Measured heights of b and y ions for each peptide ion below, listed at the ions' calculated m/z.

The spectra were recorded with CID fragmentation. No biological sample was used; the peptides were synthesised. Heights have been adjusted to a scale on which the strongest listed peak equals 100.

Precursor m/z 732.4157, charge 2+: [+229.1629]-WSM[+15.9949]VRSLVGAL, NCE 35
* 260.160,"1" [y3]
* 358.227,"1" [y7^2+]
* 359.229,"3" [y4]
* 407.761,"2" [y8^2+]
* 416.250,"22" [b1]
* 453.247,"8" [b5^2+]
* 472.313,"1" [y5]
* 496.763,"4" [b6^2+]
* 503.282,"14" [b2]
* 524.795,"3" [y10^2+]
* 553.305,"14" [b7^2+]
* 559.345,"5" [y6]
* 602.839,"43" [b8^2+]
* 631.350,"58" [b9^2+]
* 650.317,"10" [b3]
* 666.868,"100" [b10^2+]
* 715.446,"12" [y7]
* 749.385,"5" [b4]
* 814.515,"8" [y8]
* 905.486,"3" [b5]
* 961.550,"5" [y9]
* 1048.582,"23" [y10]
* 1105.603,"4" [b7]
* 1204.671,"3" [b8]

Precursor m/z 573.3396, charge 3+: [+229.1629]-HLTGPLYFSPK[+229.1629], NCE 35
* 237.168,"8" [y2^2+]
* 280.684,"3" [y3^2+]
* 354.218,"2" [y4^2+]
* 367.229,"1" [b1]
* 368.221,"5" [b5^2+]
* 376.276,"10" [y1]
* 424.763,"44" [b6^2+]
* 435.750,"2" [y5^2+]
* 473.328,"87" [y2]
* 480.313,"3" [b2]
* 492.292,"25" [y6^2+]
* 506.295,"93" [b7^2+]
* 540.818,"6" [y7^2+]
* 560.361,"50" [y3]
* 579.829,"8" [b8^2+]
* 581.361,"3" [b3]
* 623.345,"100" [b9^2+]
* 638.382,"5" [b4]
* 671.871,"3" [b10^2+]
* 676.395,"3" [y10^2+]
* 707.429,"28" [y4]
* 735.435,"1" [b5]
* 848.519,"9" [b6]
* 870.492,"6" [y5]
* 1011.582,"8" [b7]
* 1158.651,"1" [b8]
* 1245.683,"1" [b9]

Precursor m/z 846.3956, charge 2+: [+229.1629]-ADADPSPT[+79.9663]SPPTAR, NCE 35
* 301.207,"1" [b1]
* 416.234,"9" [b2]
* 487.271,"3" [b3]
* 541.309,"21" [y5]
* 602.298,"100" [b4]
* 603.264,"18" [y11^2+]
* 628.341,"24" [y6]
* 786.383,"7" [b6]
* 809.355,"2" [y7]
* 906.408,"2" [y8]
* 993.440,"20" [y9]
* 1090.493,"32" [y10]
* 1276.557,"3" [y12]

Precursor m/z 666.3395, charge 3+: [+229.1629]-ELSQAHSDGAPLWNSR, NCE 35
* 262.151,"2" [y2]
* 359.213,"6" [b1]
* 376.194,"19" [y3]
* 386.709,"5" [y6^2+]
* 448.245,"20" [b6^2+]
* 472.297,"6" [b2]
* 491.761,"40" [b7^2+]
* 508.251,"7" [y9^2+]
* 549.275,"46" [b8^2+]
* 551.767,"7" [y10^2+]
* 559.329,"7" [b3]
* 562.273,"13" [y4]
* 577.786,"89" [b9^2+]
* 613.304,"100" [b10^2+]
* 620.297,"28" [y11^2+]
* 655.815,"8" [y12^2+]
* 675.357,"7" [y5]
* 687.387,"24" [b4]
* 718.373,"8" [b12^2+]
* 719.845,"5" [y13^2+]
* 758.425,"63" [b5]
* 763.361,"4" [y14^2+]
* 772.410,"89" [y6]
* 811.412,"11" [b13^2+]
* 819.903,"8" [y15^2+]
* 843.447,"16" [y7]
* 868.434,"8" [b14^2+]
* 895.484,"5" [b6]
* 900.469,"33" [y8]
* 911.950,"11" [b15^2+]
* 982.516,"2" [b7]
* 1015.496,"24" [y9]
* 1102.528,"34" [y10]
* 1225.601,"4" [b10]
* 1239.587,"2" [y11]

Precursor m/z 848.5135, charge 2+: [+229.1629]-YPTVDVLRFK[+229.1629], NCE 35
* 376.276,"5" [y1]
* 393.234,"43" [b1]
* 446.303,"6" [y5^2+]
* 490.286,"3" [b2]
* 523.344,"8" [y2]
* 553.350,"1" [y7^2+]
* 587.345,"6" [b8^2+]
* 591.334,"4" [b3]
* 652.400,"24" [y9^2+]
* 660.879,"2" [b9^2+]
* 679.445,"4" [y3]
* 690.402,"5" [b4]
* 792.529,"5" [y4]
* 805.429,"55" [b5]
* 891.598,"56" [y5]
* 904.498,"4" [b6]
* 1006.625,"9" [y6]
* 1017.582,"4" [b7]
* 1105.693,"3" [y7]
* 1173.683,"4" [b8]
* 1206.741,"3" [y8]
* 1303.794,"100" [y9]
* 1320.751,"4" [b9]

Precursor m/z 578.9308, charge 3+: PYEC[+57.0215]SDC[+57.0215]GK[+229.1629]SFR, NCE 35
* 175.119,"2" [y1]
* 261.123,"6" [b2]
* 390.166,"4" [b3]
* 409.219,"1" [y3]
* 412.253,"2" [y5^2+]
* 492.268,"28" [y6^2+]
* 550.197,"10" [b4]
* 593.298,"9" [y8^2+]
* 637.229,"1" [b5]
* 663.786,"3" [b9^2+]
* 673.313,"35" [y9^2+]
* 737.834,"100" [y10^2+]
* 752.256,"7" [b6]
* 780.837,"7" [b11^2+]
* 819.366,"27" [y11^2+]

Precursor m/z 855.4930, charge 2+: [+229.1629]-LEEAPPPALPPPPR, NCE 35
* 343.254,"7" [b1]
* 369.224,"2" [y3]
* 466.277,"3" [y4]
* 471.282,"2" [y9^2+]
* 472.297,"17" [b2]
* 563.330,"26" [y5]
* 601.339,"51" [b3]
* 672.377,"64" [b4]
* 676.414,"3" [y6]
* 769.429,"9" [b5]
* 844.504,"3" [y8]
* 941.557,"14" [y9]
* 1034.572,"7" [b8]
* 1038.609,"100" [y10]
* 1109.647,"27" [y11]
* 1147.656,"23" [b9]
* 1238.689,"11" [y12]
* 1244.709,"2" [b10]
* 1367.732,"11" [y13]

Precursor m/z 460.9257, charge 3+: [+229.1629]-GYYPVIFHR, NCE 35
* 175.119,"34" [y1]
* 230.127,"9" [y3^2+]
* 287.192,"26" [b1]
* 312.178,"17" [y2]
* 384.729,"43" [y6^2+]
* 450.255,"14" [b2]
* 547.793,"3" [y8^2+]
* 572.330,"94" [y4]
* 603.829,"31" [b8^2+]
* 613.318,"100" [b3]
* 671.399,"14" [y5]
* 768.452,"6" [y6]
* 809.440,"37" [b5]
* 922.524,"3" [b6]

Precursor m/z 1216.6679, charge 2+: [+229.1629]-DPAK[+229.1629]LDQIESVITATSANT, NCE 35
* 345.197,"9" [b1]
* 392.178,"2" [y4]
* 442.250,"1" [b2]
* 493.225,"3" [y5]
* 513.287,"3" [b3]
* 564.262,"5" [y6]
* 665.310,"1" [y7]
* 734.924,"26" [b9^2+]
* 778.394,"37" [y8]
* 827.974,"76" [b11^2+]
* 870.545,"22" [b4]
* 877.463,"5" [y9]
* 884.516,"100" [b12^2+]
* 935.040,"26" [b13^2+]
* 964.495,"28" [y10]
* 970.559,"40" [b14^2+]
* 983.629,"20" [b5]
* 996.047,"12" [y17^2+]
* 1021.083,"49" [b15^2+]
* 1044.573,"15" [y18^2+]
* 1064.599,"30" [b16^2+]
* 1093.537,"9" [y11]
* 1098.656,"78" [b6]
* 1100.117,"44" [b17^2+]
* 1157.139,"79" [b18^2+]
* 1226.714,"8" [b7]
* 1334.680,"5" [y13]
* 1339.799,"14" [b8]
* 1449.707,"2" [y14]
* 1468.841,"14" [b9]
* 1555.873,"4" [b10]
* 1562.791,"2" [y15]
* 1654.942,"24" [b11]
* 1768.026,"26" [b12]
* 1869.073,"8" [b13]
* 1920.049,"1" [y16]
* 1940.110,"2" [b14]